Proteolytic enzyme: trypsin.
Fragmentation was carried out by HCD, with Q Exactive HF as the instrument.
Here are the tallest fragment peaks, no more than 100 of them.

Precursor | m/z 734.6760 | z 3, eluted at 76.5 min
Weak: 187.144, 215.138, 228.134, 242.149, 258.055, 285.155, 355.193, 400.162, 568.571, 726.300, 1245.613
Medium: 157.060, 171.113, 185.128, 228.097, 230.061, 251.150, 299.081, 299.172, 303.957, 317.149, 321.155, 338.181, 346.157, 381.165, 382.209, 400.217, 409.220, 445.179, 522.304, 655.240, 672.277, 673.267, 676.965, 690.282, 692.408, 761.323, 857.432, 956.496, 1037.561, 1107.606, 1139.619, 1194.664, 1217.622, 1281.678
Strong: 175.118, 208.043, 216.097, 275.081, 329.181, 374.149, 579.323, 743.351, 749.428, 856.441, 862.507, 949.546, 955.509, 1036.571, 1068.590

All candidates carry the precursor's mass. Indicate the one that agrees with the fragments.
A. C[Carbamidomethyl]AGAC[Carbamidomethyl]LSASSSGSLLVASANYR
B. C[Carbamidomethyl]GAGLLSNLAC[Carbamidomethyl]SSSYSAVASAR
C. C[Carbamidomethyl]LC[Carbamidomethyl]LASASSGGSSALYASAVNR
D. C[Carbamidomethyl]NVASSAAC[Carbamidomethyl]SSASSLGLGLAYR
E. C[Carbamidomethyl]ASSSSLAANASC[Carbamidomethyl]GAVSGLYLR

Choice D, C[Carbamidomethyl]NVASSAAC[Carbamidomethyl]SSASSLGLGLAYR.

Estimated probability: 99%
Annotation:
y1+ 175.118
y2+ 338.181
y3+ 409.220
y4+ 522.304
y5+ 579.323
y6+ 692.408
y7+ 749.428
y8+ 862.507
y9+ 949.546
y10+ 1036.571
y11+ 1107.606
y12+ 1194.664
y13+ 1281.678
b2+ 275.081
b3+ 374.149
b4+ 445.179
b7+ 690.282
b8+ 761.323
y2-NH3+ 321.155
b2-NH3+ 258.055
b7-H2O+ 672.277
b7-NH3+ 673.267
a3+ 346.157
internal VA 171.113
internal LA 185.128
internal GLG 228.134
internal GLA 242.149
internal NVA 285.155